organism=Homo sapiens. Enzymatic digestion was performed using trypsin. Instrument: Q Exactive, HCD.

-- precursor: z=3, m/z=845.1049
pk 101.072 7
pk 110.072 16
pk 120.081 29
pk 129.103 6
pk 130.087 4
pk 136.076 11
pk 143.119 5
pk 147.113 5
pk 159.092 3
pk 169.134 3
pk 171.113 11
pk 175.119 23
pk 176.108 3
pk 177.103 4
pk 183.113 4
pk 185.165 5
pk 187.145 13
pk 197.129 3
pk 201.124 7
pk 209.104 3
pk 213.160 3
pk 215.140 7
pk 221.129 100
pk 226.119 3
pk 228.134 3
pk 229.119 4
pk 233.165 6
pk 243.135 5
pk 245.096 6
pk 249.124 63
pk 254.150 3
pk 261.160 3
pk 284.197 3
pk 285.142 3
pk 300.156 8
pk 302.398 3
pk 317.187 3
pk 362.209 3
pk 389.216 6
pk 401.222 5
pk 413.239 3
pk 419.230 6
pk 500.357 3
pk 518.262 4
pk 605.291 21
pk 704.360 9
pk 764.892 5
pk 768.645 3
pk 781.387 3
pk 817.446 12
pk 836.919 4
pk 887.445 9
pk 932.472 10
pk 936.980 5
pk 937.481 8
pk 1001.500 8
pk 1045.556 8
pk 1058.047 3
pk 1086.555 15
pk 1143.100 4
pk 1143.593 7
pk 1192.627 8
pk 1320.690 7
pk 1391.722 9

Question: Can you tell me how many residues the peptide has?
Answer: The peptide is 23 residues long.

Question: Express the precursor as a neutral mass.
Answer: Taking the proton mass 1.00728 off the m/z and then multiplying by 3 gives 2532.293 Da.

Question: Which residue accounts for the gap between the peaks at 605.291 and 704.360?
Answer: The difference is 99.069, which corresponds to valine (V), residue mass 99.068.

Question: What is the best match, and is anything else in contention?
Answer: TFIGLEVTSGHAQFLDLVSEVDR [99%]

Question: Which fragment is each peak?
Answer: 221.13 -> a(2), 249.12 -> b(2), 120.08 -> imm(F), 175.12 -> y(1), 605.29 -> y(5), 110.07 -> imm(H), 1086.56 -> y(20)^2, 817.45 -> y(7), 171.11 -> internal IG, 932.47 -> y(8), 704.36 -> y(6), 1391.72 -> y(12), 887.45 -> y(16)^2, 1192.63 -> y(10), 1045.56 -> y(9), 937.48 -> y(17)^2 iso1, 1001.50 -> y(18)^2, 300.16 -> internal GLE, 1320.69 -> y(11), 101.07 -> imm(Q), 1143.59 -> y(21)^2 iso1, 201.12 -> internal VT, 215.14 -> internal LE-28, 419.23 -> b(4), 389.22 -> y(3), 233.17 -> internal FI-28, 401.22 -> b(4)-18, 143.12 -> internal IG-28, 185.17 -> internal LV-28, 936.98 -> y(17)^2, 243.14 -> internal LE, 764.89 -> y(13)^2, 1143.10 -> y(21)^2, 229.12 -> internal EV, 836.92 -> y(15)^2, 183.11 -> internal VT-18, 518.26 -> y(4), 261.16 -> internal FI, 213.16 -> internal LV, 284.20 -> internal IGL, 413.24 -> internal IGLE, 362.21 -> b(3), 1058.05 -> y(19)^2, 209.10 -> internal HA